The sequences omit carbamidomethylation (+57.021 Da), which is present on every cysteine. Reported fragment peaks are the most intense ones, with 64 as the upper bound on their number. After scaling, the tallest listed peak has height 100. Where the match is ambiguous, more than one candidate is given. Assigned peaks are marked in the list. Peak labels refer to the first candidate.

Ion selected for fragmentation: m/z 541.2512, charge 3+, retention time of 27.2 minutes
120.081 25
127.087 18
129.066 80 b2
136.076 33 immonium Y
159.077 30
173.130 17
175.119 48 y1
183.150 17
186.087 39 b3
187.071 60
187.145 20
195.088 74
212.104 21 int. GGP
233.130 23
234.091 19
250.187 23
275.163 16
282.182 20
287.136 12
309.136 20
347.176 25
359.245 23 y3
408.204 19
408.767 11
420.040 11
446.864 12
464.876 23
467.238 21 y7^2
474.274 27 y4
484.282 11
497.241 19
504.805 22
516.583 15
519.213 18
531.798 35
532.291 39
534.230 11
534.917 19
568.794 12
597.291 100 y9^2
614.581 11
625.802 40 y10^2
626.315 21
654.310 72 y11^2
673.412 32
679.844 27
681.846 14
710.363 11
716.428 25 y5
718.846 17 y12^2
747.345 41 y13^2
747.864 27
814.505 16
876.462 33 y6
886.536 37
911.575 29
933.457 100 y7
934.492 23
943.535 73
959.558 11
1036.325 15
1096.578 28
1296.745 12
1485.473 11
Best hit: GAGEGGPYGCK[+114.0429]DALR - 99%
PTMs: a diglycine remnant of ubiquitin on K11 | Chemical formula: C66H104N22O24S | Calculated mass: 1620.7315 Da | Mass error: +0.2 ppm | Share of listed intensity explained: 40% | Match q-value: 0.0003 | Species: Homo sapiens | Residues whose order the peaks leave open: G1-A2, P7-Y8, A13-L14

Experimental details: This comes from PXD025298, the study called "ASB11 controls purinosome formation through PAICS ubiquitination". Material from Homo sapiens was analysed. Conditions of this sample: material: kidney cells; treatment: proteasome inhibitor MG132; dose: 1 mM; time: 16 hours; medium: SILAC DMEM with 10% dialyzed fetal bovine serum; extract: K-ε-GG ubiquitin remnant peptide enrichment; method: SILAC (heavy Arg10/Lys6 vs light), Orbitrap Elite; silac mix: ASB11 overexpression (heavy) vs empty vector (light). Proteolysis was carried out with trypsin. The method of fragmentation was HCD.